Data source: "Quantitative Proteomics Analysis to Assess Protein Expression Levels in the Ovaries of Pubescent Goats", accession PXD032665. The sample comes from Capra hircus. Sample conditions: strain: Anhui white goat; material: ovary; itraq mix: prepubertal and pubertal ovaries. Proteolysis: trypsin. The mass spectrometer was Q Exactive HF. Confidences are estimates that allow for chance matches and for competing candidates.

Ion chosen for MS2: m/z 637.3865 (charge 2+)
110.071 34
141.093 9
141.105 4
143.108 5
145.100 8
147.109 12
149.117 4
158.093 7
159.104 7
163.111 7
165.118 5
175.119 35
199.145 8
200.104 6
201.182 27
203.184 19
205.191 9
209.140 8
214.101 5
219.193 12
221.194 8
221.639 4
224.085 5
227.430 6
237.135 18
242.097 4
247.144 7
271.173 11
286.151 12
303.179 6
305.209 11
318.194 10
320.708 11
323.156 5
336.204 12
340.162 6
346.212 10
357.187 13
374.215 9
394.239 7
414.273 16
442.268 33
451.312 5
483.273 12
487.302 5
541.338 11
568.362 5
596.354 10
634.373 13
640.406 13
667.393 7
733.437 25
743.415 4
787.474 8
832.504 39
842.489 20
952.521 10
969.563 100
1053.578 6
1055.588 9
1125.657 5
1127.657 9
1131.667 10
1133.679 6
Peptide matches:
- [+304.2054]-HVVFIAQR (99%)
Mods: an iTRAQ 8-plex tag on the N-terminus | Elemental formula: C52[13C]7H96N17[15N]O13 | Precursor error: -2.0 ppm | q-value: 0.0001 | Source protein: 40S ribosomal protein S7 (RPS7, A0A8C2PL01) | Organism: Capra hircus | Neutral mass: 1272.758 Da | Stretches of unproven order: none
Matched peaks:
175.119: y1
303.179: y2
374.215: y3
487.302: y4
634.373: y5
733.437: y6
832.504: y7
442.268: b1
541.338: b2
640.406: b3
787.474: b4
394.239: b4^2+
158.093: y1-NH3
286.151: y2-NH3
357.187: y3-NH3
414.273: a1
346.212: internal VVF
110.071: immonium H